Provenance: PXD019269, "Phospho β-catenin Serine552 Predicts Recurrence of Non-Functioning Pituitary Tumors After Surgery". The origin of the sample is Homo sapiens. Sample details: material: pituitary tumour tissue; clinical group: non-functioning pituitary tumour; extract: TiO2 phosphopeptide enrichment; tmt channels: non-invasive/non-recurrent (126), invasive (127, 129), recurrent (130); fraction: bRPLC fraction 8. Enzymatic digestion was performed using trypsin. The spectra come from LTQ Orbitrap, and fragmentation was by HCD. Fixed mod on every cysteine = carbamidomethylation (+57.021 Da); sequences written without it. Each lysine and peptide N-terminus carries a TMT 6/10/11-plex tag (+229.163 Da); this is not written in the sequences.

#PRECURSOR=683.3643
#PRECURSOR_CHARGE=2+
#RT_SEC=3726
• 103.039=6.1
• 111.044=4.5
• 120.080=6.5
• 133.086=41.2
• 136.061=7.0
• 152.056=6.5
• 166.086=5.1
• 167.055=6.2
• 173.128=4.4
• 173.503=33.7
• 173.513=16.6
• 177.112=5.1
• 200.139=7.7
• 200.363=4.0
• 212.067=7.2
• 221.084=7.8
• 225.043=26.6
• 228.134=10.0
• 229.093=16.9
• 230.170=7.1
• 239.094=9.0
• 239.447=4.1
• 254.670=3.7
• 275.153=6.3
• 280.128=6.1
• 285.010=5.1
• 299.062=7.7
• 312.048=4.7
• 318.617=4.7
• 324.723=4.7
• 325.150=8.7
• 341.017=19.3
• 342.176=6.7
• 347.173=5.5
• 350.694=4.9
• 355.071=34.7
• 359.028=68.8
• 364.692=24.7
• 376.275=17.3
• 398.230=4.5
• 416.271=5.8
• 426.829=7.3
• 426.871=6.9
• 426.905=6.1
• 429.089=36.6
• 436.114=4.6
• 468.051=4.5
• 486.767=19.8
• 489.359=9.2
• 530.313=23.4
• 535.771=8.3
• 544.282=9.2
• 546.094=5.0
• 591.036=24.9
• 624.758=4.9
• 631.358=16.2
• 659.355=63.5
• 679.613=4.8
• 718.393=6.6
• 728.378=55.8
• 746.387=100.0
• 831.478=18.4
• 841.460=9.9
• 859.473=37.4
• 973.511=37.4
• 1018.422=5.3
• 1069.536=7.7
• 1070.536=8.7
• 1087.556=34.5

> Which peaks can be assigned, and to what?
y1 +F 166.086, b2 +SV 416.271, b3 +N 530.313, b4 +E 659.355, b5 +S 746.387, b6 +L 859.473, b7 +N 973.511, b8 +N 1087.556, b5-H2O 728.378, b6-H2O 841.460, b8-H2O 1069.536, b8-NH3 1070.536, a4 631.358, a5 718.393, a6 831.478, internal LNN 342.176, F immonium 120.080, cleaved tag 230.170

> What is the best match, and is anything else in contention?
{"SVNESLNNLF": "confident, 99%"}

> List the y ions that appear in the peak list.
y1.

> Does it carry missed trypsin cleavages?
There are none.